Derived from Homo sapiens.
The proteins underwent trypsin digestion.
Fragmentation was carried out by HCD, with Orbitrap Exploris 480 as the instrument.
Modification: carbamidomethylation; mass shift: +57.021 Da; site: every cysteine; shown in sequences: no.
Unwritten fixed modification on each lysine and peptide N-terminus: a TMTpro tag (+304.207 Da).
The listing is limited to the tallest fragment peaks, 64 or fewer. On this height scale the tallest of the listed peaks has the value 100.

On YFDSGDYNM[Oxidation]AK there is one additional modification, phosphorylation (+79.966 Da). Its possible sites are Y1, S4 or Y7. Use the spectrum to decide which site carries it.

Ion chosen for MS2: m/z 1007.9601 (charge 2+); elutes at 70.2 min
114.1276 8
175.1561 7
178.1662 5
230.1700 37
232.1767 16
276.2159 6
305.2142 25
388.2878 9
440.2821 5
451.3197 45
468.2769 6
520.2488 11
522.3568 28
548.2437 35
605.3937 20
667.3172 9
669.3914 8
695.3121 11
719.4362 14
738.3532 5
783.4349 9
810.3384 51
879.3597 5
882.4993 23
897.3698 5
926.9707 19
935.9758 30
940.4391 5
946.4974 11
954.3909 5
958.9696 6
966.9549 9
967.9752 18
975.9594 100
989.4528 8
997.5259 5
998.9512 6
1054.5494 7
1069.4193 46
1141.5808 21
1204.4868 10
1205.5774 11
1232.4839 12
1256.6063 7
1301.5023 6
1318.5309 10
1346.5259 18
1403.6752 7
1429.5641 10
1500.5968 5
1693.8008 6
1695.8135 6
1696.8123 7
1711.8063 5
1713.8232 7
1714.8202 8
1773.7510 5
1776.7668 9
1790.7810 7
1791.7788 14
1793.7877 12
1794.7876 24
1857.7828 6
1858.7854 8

Y1 bears the modification, and the peptide is Y[Phospho]FDSGDYNM[Oxidation]AK. b_1 at 548.2437, b_3 at 810.3384 and y_8 at 1205.5774 can be explained by Y1 but not by S4. Fits Y1, not Y7: b_1 at 548.2437, b_3 at 810.3384 and b_6 at 1069.4193.

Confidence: confident
Fragment ions: [(305.21, "whole tag"), (451.32, "y_1"), (520.25, "a_1"), (522.36, "y_2"), (548.24, "b_1"), (605.39, "y_3-CH4SO"), (667.32, "a_2"), (669.39, "y_3"), (695.31, "b_2"), (719.44, "y_4-CH4SO"), (783.43, "y_4"), (810.34, "b_3"), (879.36, "b_4-H2O"), (882.50, "y_5-CH4SO"), (897.37, "b_4"), (946.50, "y_5"), (954.39, "b_5"), (958.97, "prec-H3PO4 2+"), (975.96, "prec-CH4SO 2+"), (997.53, "y_6-CH4SO"), (998.95, "prec-H2O 2+"), (1054.55, "y_7-CH4SO"), (1069.42, "b_6"), (1141.58, "y_8-CH4SO"), (1204.49, "a_7"), (1205.58, "y_8"), (1232.48, "b_7"), (1256.61, "y_9-CH4SO"), (1318.53, "a_8"), (1346.53, "b_8"), (1403.68, "y_10-CH4SO"), (1429.56, "b_9-CH4SO"), (1500.60, "b_10-CH4SO")]